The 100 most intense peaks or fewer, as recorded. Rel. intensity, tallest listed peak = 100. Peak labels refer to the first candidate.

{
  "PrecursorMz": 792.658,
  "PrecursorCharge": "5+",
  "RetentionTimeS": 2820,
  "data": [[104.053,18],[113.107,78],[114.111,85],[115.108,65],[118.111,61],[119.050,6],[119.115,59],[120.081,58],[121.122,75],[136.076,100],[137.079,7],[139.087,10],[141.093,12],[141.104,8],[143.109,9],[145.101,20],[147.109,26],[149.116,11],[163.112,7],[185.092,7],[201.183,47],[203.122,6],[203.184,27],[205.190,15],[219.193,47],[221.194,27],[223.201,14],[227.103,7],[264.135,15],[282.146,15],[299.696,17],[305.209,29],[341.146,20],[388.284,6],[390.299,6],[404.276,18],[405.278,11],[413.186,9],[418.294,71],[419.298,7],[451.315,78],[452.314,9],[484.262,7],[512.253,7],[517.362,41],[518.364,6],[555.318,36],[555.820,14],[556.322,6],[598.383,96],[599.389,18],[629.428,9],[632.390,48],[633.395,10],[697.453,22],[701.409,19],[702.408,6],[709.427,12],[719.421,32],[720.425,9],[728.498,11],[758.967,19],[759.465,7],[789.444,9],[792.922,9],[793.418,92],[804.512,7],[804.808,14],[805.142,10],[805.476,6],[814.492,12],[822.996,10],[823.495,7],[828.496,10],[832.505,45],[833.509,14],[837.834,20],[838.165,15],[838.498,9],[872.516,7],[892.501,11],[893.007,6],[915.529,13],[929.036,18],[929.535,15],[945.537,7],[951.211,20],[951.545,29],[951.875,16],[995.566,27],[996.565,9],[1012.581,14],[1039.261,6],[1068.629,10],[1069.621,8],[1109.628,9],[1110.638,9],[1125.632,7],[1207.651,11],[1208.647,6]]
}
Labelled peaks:
* 104.05 = imm M
* 113.11 = tag reporter
* 114.11 = tag reporter
* 115.11 = tag reporter
* 118.11 = tag reporter
* 119.12 = tag reporter
* 121.12 = tag reporter
* 136.08 = imm Y
* 137.08 = imm Y isotope
* 185.09 = int(PS)
* 227.10 = int(PE)
* 264.14 = int(PPS-H2O)
* 282.15 = int(PPS)
* 299.70 = y2++
* 305.21 = intact tag
* 341.15 = int(PEN)
* 390.30 = a1
* 413.19 = int(PPSM)
* 418.29 = b1
* 419.30 = b1 isotope
* 451.32 = y1
* 452.31 = y1 isotope
* 512.25 = int(PPSMV)
* 517.36 = b2
* 518.36 = b2 isotope
* 555.32 = y7++
* 555.82 = y7++ isotope
* 556.32 = y7++ 2nd isotope
* 598.38 = y2
* 599.39 = y2 isotope
* 629.43 = int(K(itraq8)PV)
* 697.45 = y3
* 701.41 = b4-NH3
* 702.41 = b4-NH3 isotope
* 728.50 = int(PVK(itraq8)V)
* 814.49 = b5-NH3
* 828.50 = y4
* 915.53 = y5
* 1012.58 = y6
* 1109.63 = y7
* 1110.64 = y7 isotope
Peptide: (itraq8)-LVNSLYPDGSK(itraq8)PVK(itraq8)VPENPPSMVFK(itraq8) 90%
Modifications: an iTRAQ 8-plex tag on the N-terminus, an iTRAQ 8-plex tag on K11, an iTRAQ 8-plex tag on K14 and an iTRAQ 8-plex tag on K25; Molecular formula: C154[13C]28H296N42[15N]4O48S; Stretches of unproven order: N3-N18

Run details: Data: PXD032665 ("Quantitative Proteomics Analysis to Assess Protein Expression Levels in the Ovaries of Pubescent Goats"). The sample comes from Capra hircus. Conditions of this sample: strain: Anhui white goat; material: ovary; itraq mix: prepubertal and pubertal ovaries. Enzymatic digestion was performed using trypsin. Instrument: Q Exactive HF.